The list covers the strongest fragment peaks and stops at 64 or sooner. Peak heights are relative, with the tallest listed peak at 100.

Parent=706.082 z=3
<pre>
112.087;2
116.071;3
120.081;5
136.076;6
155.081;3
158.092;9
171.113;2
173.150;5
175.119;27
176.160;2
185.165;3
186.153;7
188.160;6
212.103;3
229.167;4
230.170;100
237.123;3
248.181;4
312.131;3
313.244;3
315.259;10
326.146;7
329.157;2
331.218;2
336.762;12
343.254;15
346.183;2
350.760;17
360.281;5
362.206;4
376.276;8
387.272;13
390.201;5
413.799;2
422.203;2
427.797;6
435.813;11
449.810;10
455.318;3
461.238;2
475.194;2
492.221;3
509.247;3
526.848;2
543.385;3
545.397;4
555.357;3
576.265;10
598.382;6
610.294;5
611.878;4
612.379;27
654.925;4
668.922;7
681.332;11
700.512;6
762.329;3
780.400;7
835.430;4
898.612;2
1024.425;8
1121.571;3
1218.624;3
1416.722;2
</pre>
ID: (+229.16)-LK(+229.16)PTPGGNLVATYGNR
Match confidence: very strong
PTMs: a TMT 6/10/11-plex tag on the N-terminus and a TMT 6/10/11-plex tag on K2; Matched intensity: 62%; Cleavages seen: 13 of 15; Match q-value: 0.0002; Residues the ladder does not order: P3-T4, G14-N15
Ions assigned:
y1 175.12
y3 346.18
y4 509.25
y5 610.29
y6 681.33
y7 780.40
y11 1121.57
y12 1218.62
y14 1416.72
b1 343.25
b2 700.51
b2(2+) 350.76
b4 898.61
b4(2+) 449.81
b6(2+) 526.85
b7(2+) 555.36
b8(2+) 612.38
b9(2+) 668.92
y1-NH3 158.09
y3-NH3 329.16
y4-NH3 492.22
a1 315.26
int(PGG) 212.10
int(PGGN) 326.15
R-NH3 immonium 112.09
Y immonium 136.08
whole tag 230.17

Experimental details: Material from Emiliania huxleyi was analysed. Quantitative TMT proteomics of whole-cell Emiliania huxleyi proteome over a 24 hour light/dark cycle, and comparing calcifying C-cells with non-calcifying N-cells. The design samples time points across the diel cycle. Digested with trypsin. The spectra come from Q Exactive HF, and fragmentation was by HCD.